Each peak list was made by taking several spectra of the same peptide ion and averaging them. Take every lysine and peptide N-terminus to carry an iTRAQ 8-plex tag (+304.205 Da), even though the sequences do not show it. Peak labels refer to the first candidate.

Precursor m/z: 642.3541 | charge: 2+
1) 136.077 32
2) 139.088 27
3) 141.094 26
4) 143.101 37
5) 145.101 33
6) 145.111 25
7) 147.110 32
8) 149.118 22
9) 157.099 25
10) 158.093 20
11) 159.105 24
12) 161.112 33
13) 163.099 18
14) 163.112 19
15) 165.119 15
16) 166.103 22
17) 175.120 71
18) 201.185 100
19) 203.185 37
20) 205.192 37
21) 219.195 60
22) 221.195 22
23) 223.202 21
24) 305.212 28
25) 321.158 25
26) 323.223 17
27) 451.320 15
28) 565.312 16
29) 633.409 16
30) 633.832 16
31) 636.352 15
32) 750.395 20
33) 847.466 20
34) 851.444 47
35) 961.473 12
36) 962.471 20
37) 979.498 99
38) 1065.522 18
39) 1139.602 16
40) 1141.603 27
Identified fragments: 175.120 is y1 +R, 565.312 is y5, 636.352 is y6 +A, 750.395 is y7 +N, 851.444 is y8 +T, 847.466 is b6, 158.093 is y1-NH3, 321.158 is y2-NH3, 136.077 is imm(Y), 305.212 is cleaved tag
ID: QTNAGAVYR (almost certain)
Mods: only the fixed ones
Theoretical neutral mass: 1282.6937 Da
Share of listed intensity explained: 25%
Order not shown by the fragments: G5-A6, V7-Y8

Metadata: Sample source (organism): Escherichia coli. Fragmentation used: HCD.